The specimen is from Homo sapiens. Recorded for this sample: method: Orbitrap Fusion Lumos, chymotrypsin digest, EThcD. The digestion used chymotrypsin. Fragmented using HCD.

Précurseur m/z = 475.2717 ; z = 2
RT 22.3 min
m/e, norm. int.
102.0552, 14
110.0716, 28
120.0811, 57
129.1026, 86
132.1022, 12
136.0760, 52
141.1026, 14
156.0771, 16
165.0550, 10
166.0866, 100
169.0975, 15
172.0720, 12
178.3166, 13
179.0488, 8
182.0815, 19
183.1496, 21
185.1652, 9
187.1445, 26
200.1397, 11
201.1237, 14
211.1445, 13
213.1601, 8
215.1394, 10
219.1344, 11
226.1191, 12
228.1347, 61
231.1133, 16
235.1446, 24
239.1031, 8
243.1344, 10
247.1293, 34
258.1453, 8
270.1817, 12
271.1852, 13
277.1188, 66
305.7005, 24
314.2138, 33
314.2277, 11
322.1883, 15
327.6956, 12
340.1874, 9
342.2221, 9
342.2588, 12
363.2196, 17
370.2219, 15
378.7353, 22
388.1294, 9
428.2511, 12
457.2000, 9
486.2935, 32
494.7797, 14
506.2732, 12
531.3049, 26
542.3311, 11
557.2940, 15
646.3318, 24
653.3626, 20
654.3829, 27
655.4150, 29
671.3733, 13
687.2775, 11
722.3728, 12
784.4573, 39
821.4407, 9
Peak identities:
  166.0866 y1+
  722.3728 y6+
  821.4407 y7+
  542.3311 b5+
  655.4150 b6+
  784.4573 b7+
  277.1188 y2-H2O+
  211.1445 b2-NH3+
  428.2511 internal-KDAL
  102.0552 imm(E)
  120.0811 imm(F)
Interpretation: KVKDALEF 50%; or KTLQALEF 45%
The evidence is split between these peptides.